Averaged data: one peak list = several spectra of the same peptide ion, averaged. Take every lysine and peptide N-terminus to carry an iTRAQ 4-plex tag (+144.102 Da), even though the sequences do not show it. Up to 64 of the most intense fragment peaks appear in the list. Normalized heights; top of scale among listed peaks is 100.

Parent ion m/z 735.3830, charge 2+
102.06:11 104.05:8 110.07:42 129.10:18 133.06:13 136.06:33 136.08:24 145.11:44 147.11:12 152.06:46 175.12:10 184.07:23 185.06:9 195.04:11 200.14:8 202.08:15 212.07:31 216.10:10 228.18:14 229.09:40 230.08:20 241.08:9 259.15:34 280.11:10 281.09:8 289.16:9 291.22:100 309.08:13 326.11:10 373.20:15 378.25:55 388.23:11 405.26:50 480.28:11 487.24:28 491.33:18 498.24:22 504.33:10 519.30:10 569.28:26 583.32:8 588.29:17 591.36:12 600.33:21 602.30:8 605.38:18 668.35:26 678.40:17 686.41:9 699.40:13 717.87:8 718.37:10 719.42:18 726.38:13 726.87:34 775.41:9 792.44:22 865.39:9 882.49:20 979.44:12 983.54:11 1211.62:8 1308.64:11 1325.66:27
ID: NNNTYNNLSK
Probability: 99%
Molecular formula: C56[13C]6H100N18[15N]2O21; Calculated mass: 1468.7514 Da; Residues whose order the peaks leave open: none
Peak annotations:
136.08 → imm(Y)
145.11 → cleaved tag
259.15 → b1
291.22 → y1
373.20 → b2
378.25 → y2
487.24 → b3
491.33 → y3
588.29 → b4
605.38 → y4
719.42 → y5
726.38 → prec-H2O(2+)
726.87 → prec-NH3(2+)
865.39 → b6
882.49 → y6
979.44 → b7
983.54 → y7
1211.62 → y9

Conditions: In terms of species, the sample is from Plasmodium falciparum. Fragmentation used: HCD.